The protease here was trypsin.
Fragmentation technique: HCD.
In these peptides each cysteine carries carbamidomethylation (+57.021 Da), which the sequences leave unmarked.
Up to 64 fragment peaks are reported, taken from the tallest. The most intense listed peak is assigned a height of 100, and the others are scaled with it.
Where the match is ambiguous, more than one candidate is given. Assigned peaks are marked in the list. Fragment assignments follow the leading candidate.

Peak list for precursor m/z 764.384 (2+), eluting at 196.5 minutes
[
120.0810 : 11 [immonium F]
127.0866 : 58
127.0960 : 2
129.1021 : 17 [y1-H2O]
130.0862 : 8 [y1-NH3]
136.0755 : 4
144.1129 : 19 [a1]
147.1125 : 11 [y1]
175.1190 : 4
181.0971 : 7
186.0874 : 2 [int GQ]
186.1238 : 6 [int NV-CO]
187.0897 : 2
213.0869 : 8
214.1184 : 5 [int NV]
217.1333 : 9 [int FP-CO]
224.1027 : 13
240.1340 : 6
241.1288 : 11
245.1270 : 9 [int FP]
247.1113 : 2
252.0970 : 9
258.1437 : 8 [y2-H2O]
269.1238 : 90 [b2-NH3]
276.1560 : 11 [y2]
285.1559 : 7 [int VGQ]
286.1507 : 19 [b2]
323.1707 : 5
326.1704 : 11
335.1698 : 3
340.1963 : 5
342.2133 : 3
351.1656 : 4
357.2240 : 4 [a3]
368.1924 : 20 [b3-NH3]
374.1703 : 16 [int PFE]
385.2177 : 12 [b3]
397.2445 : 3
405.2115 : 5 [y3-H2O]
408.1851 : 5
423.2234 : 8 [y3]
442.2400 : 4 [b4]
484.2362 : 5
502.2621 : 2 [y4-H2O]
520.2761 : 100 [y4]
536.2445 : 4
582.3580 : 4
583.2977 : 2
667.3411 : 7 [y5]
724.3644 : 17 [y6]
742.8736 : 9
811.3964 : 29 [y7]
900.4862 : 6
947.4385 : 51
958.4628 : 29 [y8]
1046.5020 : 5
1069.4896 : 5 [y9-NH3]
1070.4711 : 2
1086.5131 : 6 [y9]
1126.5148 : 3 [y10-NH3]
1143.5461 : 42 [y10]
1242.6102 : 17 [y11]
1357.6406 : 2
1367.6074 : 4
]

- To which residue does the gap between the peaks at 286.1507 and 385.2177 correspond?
  The observed gap, 99.0670, agrees with the residue mass of valine (V), 99.0684.

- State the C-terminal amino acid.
  Residue: lysine (K).

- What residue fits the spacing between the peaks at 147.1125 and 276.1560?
  The observed gap, 129.0435, agrees with the residue mass of glutamate (E), 129.0426.

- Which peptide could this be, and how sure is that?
  [+43.0058]-KNVGQFSGFPFEK
Probability: 0.95

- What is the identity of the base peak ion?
  At m/z 520.2761 the ion is y4, which denotes the last 4 residues (PFEK), charge 1+.

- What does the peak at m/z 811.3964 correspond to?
  The ion y7 gives the peak at m/z 811.3964; it corresponds to the last 7 residues (SGFPFEK), charge 1+.

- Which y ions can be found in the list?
  y1, y2, y3, y4, y5, y6, y7, y8, y9, y10 and y11.

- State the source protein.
  Protein DEK (DEK, P35659), residues 125 to 137.